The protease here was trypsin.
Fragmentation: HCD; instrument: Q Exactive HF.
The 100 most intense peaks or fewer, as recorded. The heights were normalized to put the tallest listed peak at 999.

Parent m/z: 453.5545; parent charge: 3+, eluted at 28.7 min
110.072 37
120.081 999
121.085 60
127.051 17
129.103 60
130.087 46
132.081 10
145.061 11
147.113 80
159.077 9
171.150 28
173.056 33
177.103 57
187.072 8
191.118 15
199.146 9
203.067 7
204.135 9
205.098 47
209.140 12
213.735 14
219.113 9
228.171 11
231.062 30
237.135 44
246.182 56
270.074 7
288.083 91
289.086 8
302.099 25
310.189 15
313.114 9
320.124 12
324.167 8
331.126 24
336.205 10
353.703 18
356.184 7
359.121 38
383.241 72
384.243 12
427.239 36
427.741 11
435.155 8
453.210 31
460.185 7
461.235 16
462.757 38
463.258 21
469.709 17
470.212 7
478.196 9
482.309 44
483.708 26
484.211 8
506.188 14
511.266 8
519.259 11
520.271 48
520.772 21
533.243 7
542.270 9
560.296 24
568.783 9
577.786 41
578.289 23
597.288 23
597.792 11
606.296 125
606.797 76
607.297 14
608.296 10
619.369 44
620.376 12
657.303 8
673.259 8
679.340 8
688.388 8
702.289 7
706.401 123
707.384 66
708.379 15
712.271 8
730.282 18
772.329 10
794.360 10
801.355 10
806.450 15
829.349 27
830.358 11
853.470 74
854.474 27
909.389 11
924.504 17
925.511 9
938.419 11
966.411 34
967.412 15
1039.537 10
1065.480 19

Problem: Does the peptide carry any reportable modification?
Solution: Modifications to report: none.

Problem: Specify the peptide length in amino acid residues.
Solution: It contains 12 residues.

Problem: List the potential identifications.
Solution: {"FGDDAFSHVHVK": 0.99}

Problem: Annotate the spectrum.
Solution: 110.07 -> imm(H); 120.08 -> imm(F); 121.09 -> imm(F) 13C; 129.10 -> y1-18; 130.09 -> y1-17; 145.06 -> internal GD-28; 147.11 -> y1; 159.08 -> internal DA-28; 173.06 -> internal GD; 177.10 -> a2; 187.07 -> internal DA; 191.12 -> internal AF-28; 203.07 -> internal DD-28; 205.10 -> b2; 209.14 -> internal HV-28; 219.11 -> internal AF; 228.17 -> y2-18; 231.06 -> internal DD; 237.14 -> internal HV; 246.18 -> y2; 288.08 -> internal GDD; 289.09 -> internal GDD 13C; 302.10 -> internal DDA; 310.19 -> y5(2+); 320.12 -> b3; 324.17 -> internal SHV; 336.21 -> internal VHV; 353.70 -> y6(2+); 359.12 -> internal GDDA; 383.24 -> y3; 384.24 -> y3 13C; 427.24 -> y7(2+); 427.74 -> y7(2+) 13C; 435.16 -> b4; 462.76 -> y8(2+); 463.26 -> y8(2+) 13C; 478.20 -> a5; 482.31 -> y4; 506.19 -> b5; 511.27 -> y9-18(2+); 520.27 -> y9(2+); 520.77 -> y9(2+) 13C; 568.78 -> y10-18(2+); 577.79 -> y10(2+); 578.29 -> y10(2+) 13C; 597.29 -> y11-18(2+); 597.79 -> y11-18(2+) 13C; 606.30 -> y11(2+); 606.80 -> y11(2+) 13C; 607.30 -> y11(2+) 13C2; 619.37 -> y5; 620.38 -> y5 13C; 688.39 -> y6-18; 706.40 -> y6; 853.47 -> y7; 854.47 -> y7 13C; 924.50 -> y8; 925.51 -> y8 13C; 1039.54 -> y9